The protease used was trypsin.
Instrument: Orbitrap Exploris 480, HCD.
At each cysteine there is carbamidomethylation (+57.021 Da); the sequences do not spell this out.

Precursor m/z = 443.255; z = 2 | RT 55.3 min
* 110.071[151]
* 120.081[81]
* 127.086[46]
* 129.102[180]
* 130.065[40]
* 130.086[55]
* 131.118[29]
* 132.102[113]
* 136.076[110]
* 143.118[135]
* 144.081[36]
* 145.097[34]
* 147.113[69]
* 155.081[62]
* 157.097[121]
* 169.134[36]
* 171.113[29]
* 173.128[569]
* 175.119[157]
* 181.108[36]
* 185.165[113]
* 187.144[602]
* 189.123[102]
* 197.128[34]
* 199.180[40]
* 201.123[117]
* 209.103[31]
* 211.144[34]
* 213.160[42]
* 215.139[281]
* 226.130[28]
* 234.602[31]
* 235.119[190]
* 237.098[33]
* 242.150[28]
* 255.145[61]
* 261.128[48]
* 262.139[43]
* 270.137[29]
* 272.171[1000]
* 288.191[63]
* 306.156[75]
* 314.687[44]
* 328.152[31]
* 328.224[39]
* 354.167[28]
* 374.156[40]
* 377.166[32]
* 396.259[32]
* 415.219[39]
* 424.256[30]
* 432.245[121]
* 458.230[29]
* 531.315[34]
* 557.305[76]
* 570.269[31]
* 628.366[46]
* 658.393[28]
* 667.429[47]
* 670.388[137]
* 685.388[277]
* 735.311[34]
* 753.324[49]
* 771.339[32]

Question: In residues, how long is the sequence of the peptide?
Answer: 9 residues.

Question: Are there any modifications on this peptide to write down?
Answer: Modifications to report: none.

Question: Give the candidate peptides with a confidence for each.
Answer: SLGPVGLDK, probability 0.99

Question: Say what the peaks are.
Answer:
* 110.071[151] ?
* 120.081[81] ?
* 127.086[46] ?
* 129.102[180] y1-H2O
* 130.065[40] ?
* 130.086[55] y1-NH3
* 131.118[29] ?
* 132.102[113] ?
* 136.076[110] ?
* 143.118[135] ?
* 144.081[36] ?
* 145.097[34] ?
* 147.113[69] y1
* 155.081[62] ?
* 157.097[121] ?
* 169.134[36] ?
* 171.113[29] ?
* 173.128[569] a2
* 175.119[157] ?
* 181.108[36] ?
* 185.165[113] ?
* 187.144[602] ?
* 189.123[102] ?
* 197.128[34] ?
* 199.180[40] ?
* 201.123[117] b2
* 209.103[31] ?
* 211.144[34] ?
* 213.160[42] ?
* 215.139[281] ?
* 226.130[28] ?
* 234.602[31] ?
* 235.119[190] ?
* 237.098[33] ?
* 242.150[28] ?
* 255.145[61] ?
* 261.128[48] ?
* 262.139[43] y2
* 270.137[29] ?
* 272.171[1000] ?
* 288.191[63] ?
* 306.156[75] ?
* 314.687[44] y6^2+
* 328.152[31] ?
* 328.224[39] ?
* 354.167[28] ?
* 374.156[40] ?
* 377.166[32] ?
* 396.259[32] ?
* 415.219[39] y4-NH3
* 424.256[30] ?
* 432.245[121] y4
* 458.230[29] ?
* 531.315[34] y5
* 557.305[76] ?
* 570.269[31] ?
* 628.366[46] y6
* 658.393[28] ?
* 667.429[47] ?
* 670.388[137] ?
* 685.388[277] y7
* 735.311[34] ?
* 753.324[49] ?
* 771.339[32] ?

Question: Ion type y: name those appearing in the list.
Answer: y1, y2, y4, y5, y6 and y7.

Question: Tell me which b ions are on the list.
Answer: b2.